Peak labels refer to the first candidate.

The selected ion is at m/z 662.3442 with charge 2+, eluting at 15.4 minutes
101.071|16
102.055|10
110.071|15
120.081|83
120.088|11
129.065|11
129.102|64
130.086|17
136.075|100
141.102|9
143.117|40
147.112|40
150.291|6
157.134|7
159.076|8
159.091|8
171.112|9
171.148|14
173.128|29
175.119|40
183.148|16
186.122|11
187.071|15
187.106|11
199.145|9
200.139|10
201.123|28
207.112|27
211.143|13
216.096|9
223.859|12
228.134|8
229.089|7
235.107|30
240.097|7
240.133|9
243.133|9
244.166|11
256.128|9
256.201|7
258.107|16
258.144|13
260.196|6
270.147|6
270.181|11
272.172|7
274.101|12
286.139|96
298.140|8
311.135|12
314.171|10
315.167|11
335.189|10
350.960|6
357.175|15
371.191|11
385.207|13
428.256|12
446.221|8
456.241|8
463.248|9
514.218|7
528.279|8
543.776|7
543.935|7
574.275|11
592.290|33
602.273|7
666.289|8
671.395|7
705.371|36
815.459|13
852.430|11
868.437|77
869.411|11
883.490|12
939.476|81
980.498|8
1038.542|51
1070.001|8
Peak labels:
147.11: y1 +K
335.19: y3 +ST
463.25: y4 +Q
592.29: y5 +E
705.37: y6 +L
868.44: y7 +Y
939.48: y8 +A
1038.54: y9 +V
187.07: b2 +AD
286.14: b3 +V
385.21: b4 +V
456.24: b5 +A
129.10: y1-H2O
130.09: y1-NH3
446.22: y4-NH3
574.28: y5-H2O
159.08: a2
258.14: a3
143.12: internal VA-CO
171.11: internal VA
171.15: internal VV-CO
199.15: internal VV
207.11: internal AY-CO
216.10: internal QS
235.11: internal AY
240.10: internal EQ-H2O
243.13: internal LE
258.11: internal EQ
270.18: internal VVA
314.17: internal DVV
371.19: internal LEQ
101.07: imm(Q)
102.06: imm(E)
136.08: imm(Y)
ID: ADVVAYLEQSTK, confident, 99%
PTMs: none
Calculated monoisotopic mass: 1322.6718 Da
Precursor mass error: +1.5 ppm
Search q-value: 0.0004

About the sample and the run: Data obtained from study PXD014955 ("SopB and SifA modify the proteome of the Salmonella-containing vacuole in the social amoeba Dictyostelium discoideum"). Organisms in this study: Dictyostelium discoideum and Salmonella enterica subsp. enterica serovar Typhimurium str. 14028S. Sample details: fraction: gel slice 3. Digestion: trypsin. These are HCD spectra acquired on Q Exactive.